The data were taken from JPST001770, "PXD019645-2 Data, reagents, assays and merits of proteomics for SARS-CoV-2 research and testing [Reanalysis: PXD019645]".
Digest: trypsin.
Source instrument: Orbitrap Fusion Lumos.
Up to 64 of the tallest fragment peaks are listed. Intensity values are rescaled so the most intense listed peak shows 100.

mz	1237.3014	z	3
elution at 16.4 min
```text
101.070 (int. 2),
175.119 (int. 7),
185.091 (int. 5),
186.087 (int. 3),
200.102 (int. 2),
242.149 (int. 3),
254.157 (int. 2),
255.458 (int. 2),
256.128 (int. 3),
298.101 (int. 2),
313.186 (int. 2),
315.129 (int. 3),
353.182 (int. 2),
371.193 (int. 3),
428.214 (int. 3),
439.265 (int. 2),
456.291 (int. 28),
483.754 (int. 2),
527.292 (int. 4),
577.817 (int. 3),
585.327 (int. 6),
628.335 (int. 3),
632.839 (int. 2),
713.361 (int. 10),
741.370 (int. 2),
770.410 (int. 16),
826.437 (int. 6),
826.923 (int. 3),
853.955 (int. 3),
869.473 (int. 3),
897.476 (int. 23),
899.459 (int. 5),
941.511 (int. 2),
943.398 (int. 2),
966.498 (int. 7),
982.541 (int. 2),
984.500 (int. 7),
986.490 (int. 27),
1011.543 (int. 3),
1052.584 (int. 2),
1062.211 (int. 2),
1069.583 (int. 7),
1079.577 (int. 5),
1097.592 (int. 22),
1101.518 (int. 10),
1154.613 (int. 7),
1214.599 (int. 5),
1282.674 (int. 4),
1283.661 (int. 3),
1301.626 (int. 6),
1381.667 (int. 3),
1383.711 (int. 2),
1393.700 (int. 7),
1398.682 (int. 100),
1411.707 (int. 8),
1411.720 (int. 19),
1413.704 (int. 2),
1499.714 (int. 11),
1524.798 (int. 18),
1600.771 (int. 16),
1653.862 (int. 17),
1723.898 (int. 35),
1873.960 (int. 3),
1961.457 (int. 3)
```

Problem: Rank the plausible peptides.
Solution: RPSSVGELASLGQELQAITTATTPSLDSEGQEPALR (confidence 99%)

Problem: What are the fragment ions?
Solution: 175.12 [y1], 456.29 [y4], 585.33 [y5], 770.41 [y7], 899.46 [y8], 986.49 [y9], 1101.52 [y10], 1214.60 [y11], 1301.63 [y12], 1398.68 [y13], 1499.71 [y14], 1600.77 [y15], 254.16 [b2], 527.29 [b5], 713.36 [b7], 826.44 [b8], 897.48 [b9], 984.50 [b10], 1097.59 [b11], 1154.61 [b12], 577.82 [b12++], 1282.67 [b13], 1411.72 [b14], 1524.80 [b15], 826.92 [b16++], 1723.90 [b17], 439.27 [y4-NH3], 1381.67 [y13-NH3], 741.37 [y14-H2O++], 966.50 [b10-H2O], 483.75 [b10-H2O++], 1079.58 [b11-H2O], 632.84 [b13-H2O++], 1393.70 [b14-H2O], 853.96 [b17-NH3++], 1011.54 [b20-NH3++], 1383.71 [a14], 185.09 [int(PS)], 186.09 [int(GQ)], 200.10 [int(QA)], 242.15 [int(LQ)], 313.19 [int(LQA)], 315.13 [int(GQE)], 353.18 [int(QEL-H2O)], 371.19 [int(QEL)], 428.21 [int(LGQE)], 101.07 [Q immonium]